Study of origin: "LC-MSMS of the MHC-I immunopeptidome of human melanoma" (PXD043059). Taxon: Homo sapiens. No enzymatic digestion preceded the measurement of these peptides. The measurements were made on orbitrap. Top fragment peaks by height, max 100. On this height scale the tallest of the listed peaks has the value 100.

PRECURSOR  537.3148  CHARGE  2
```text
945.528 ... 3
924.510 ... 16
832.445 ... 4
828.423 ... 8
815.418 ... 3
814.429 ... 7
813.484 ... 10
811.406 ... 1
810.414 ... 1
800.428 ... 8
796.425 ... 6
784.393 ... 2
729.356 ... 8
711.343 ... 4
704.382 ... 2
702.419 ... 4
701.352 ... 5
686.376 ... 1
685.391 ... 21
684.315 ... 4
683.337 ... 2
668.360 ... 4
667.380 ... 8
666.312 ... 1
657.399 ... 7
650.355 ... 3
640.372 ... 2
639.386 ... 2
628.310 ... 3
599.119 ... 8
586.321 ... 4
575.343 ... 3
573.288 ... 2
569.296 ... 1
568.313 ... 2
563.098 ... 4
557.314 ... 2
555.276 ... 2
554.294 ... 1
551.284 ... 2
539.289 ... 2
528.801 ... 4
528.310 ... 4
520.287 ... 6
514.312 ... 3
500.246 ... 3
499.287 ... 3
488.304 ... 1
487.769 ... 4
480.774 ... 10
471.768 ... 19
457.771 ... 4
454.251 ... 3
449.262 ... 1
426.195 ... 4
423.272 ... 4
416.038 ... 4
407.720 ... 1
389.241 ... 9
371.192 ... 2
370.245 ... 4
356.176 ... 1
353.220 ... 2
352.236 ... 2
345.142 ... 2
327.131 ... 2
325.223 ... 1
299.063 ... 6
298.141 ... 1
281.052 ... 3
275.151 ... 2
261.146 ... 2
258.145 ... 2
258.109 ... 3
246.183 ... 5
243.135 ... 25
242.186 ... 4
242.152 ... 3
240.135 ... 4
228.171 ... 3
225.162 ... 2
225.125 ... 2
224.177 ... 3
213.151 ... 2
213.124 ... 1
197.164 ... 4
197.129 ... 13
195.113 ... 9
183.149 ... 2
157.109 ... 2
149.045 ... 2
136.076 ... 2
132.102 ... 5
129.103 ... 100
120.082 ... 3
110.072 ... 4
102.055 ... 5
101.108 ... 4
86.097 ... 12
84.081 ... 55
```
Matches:
1. KLQESVKEI | 99%
Calculated mass: 1072.6128 Da
Mass error: +2.1 ppm
Observed mass: 1072.615 Da
Order not shown by the fragments: none
Ions assigned: 84.081 -> Imm-K-NH3 | 86.097 -> Imm-L/I | 101.108 -> a1 | 102.055 -> Imm-E | 132.102 -> y1 | 224.177 -> b2-H2O | 225.162 -> b2-NH3 | 242.186 -> b2 | 243.135 -> y2-H2O | 261.146 -> y2 | 327.131 -> internal QES-H2O | 345.142 -> internal QES | 352.236 -> b3-H2O | 353.220 -> b3-NH3 | 370.245 -> b3 | 371.192 -> internal LQE | 389.241 -> y3 | 407.720 -> y7-H2O++ | 471.768 -> b8++ | 488.304 -> y4 | 499.287 -> b4 | 528.310 -> prec-H2O++ | 528.801 -> prec-NH3++ | 568.313 -> b5-H2O | 569.296 -> b5-NH3 | 575.343 -> y5 | 586.321 -> b5 | 657.399 -> a6 | 667.380 -> b6-H2O | 668.360 -> b6-NH3 | 685.391 -> b6 | 686.376 -> y6-H2O | 704.382 -> y6 | 813.484 -> b7 | 814.429 -> y7-H2O | 815.418 -> y7-NH3 | 832.445 -> y7 | 924.510 -> b8-H2O | 945.528 -> y8